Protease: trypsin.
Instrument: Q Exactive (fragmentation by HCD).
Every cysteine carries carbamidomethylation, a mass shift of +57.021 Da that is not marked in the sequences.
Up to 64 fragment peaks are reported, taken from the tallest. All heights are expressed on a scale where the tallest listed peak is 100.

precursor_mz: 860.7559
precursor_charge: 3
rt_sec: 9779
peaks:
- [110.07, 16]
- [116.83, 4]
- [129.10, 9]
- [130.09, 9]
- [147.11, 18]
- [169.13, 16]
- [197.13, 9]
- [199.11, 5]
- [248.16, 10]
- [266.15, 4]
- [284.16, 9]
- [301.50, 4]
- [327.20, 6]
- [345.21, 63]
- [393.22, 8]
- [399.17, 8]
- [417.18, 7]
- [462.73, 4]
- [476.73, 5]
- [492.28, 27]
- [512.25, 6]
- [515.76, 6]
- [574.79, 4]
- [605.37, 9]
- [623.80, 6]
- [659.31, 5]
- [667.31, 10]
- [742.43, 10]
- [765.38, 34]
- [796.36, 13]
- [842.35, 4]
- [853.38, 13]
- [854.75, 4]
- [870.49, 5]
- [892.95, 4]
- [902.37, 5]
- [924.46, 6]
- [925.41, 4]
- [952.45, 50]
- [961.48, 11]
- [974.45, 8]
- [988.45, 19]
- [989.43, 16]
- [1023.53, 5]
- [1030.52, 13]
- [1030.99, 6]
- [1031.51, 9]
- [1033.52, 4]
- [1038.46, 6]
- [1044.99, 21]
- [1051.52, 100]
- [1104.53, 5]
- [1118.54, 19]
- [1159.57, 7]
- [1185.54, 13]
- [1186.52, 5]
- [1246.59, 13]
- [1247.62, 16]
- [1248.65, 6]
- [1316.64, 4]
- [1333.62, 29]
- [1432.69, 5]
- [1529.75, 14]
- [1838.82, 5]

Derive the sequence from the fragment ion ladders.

The precursor has m/z 860.7559 and charge 3+, which gives a neutral mass of 2579.246 Da.

y series (read from the C-terminus; start 19.018, water plus a proton):
y1 147.11: +128.09 = K
y2 248.16: +101.05 = T
y3 345.21: +97.05 = P
y4 492.28: +147.07 = F
y5 605.37: +113.09 = L/I
y6 742.43: +137.06 = H
y7 870.49: +128.06 = Q
y8 1030.52: +160.03 = C(+57.02)
y10 1246.59: +216.07 = a gap consistent with D + T, or E + S
y11 1333.62: +87.03 = S
y12 1432.69: +99.07 = V
y13 1529.75: +97.06 = P
MH+ - last y ion: 1050.50 = a stretch that the mass alone does not identify

b ladder from the N-terminus, baseline proton = 1.007:
b ion 417.18: +416.17 = a stretch that the mass alone does not identify
b ion 659.31: +242.13 = a gap consistent with E + L/I, or K + N
b ion 796.36: +137.05 = H
b ion 853.38: +57.02 = G
b ion 952.45: +99.07 = V
b ion 1051.52: +99.07 = V

What the steps support is <gap 416.17><gap 242.13>HGVVPVS<gap 216.07>CQHLFPTK; they leave the rest open. Any L could be I.

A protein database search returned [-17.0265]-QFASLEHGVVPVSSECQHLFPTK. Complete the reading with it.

- [-17.0265]-QFAS: calculated 416.170, observed 416.17
- LE: calculated 242.127, observed 242.13
- SE: calculated 216.075, observed 216.07
Peptide mass: 2579.248 Da (calculated).

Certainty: confident
Matched peaks: {"110.07": "imm H", "129.10": "y1-H2O", "130.09": "y1-NH3", "147.11": "y1", "169.13": "int VP-CO", "197.13": "int VP", "199.11": "int PT", "248.16": "y2", "266.15": "int PVS-H2O", "284.16": "int PVS", "327.20": "y3-H2O", "345.21": "y3", "393.22": "int HGVV", "399.17": "b4-H2O", "417.18": "b4", "476.73": "b9++", "492.28": "y4", "512.25": "b5-H2O", "515.76": "y8++", "574.79": "b11++", "605.37": "y5", "623.80": "y10++", "659.31": "b6", "667.31": "y11++", "742.43": "y6", "765.38": "y13++", "796.36": "b7", "853.38": "b8", "854.75": "prec-H2O+++", "870.49": "y7", "892.95": "y16++", "924.46": "a9", "952.45": "b9", "961.48": "y17++", "988.45": "b18++", "1023.53": "a10", "1030.52": "y8", "1033.52": "b10-H2O", "1044.99": "b19++", "1051.52": "b10", "1118.54": "b20++", "1246.59": "y10", "1333.62": "y11", "1432.69": "y12", "1529.75": "y13"}